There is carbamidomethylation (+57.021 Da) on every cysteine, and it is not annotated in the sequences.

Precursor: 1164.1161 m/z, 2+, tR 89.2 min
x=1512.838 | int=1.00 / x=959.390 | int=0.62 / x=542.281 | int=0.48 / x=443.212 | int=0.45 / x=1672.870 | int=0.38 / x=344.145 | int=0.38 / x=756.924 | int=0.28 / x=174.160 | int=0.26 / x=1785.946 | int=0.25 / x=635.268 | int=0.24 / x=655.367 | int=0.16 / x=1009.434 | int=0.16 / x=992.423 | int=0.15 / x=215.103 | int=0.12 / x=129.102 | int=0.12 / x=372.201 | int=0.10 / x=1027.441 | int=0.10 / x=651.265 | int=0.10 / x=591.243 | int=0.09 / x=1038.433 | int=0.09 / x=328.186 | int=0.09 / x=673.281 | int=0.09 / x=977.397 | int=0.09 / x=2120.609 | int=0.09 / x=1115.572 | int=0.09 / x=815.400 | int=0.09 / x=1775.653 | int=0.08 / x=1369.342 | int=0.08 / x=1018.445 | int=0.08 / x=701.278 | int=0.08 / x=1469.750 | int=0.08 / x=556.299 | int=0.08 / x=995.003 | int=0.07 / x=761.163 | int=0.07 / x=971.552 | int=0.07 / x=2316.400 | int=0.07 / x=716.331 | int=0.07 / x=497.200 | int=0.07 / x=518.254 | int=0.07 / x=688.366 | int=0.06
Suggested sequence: DVEVVICPPALYLGLAVEQNK
Reliability: near certain
Modified residues: only the fixed ones
Mass error: -2.8 ppm
Explained intensity: 56%
Backbone bonds with an ion: 9 of 20
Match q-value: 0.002
Species: Candida albicans
Order not shown by the fragments: D1-V2, P8-Y12, L13-L15, A16-V17, E18-K21
Ion assignments: 129.102 = y1-H2O | 215.103 = b2 | 328.186 = internal VEV | 344.145 = b3 | 443.212 = b4 | 518.254 = y4 | 542.281 = b5 | 655.367 = b6 | 688.366 = y6 | 756.924 = y14^2+ | 815.400 = b7 | 971.552 = y9 | 1512.838 = y14 | 1672.870 = y15 | 1785.946 = y16

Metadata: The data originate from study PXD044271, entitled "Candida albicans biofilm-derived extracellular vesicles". The biological source of the sample is Candida albicans. Sample details: strain: SC5314; material: biofilm-derived extracellular vesicles; medium: RPMI 1640 with HEPES; time: 48 h biofilm growth. The enzyme used for digestion was trypsin. The mass spectrometer was Q Exactive HF.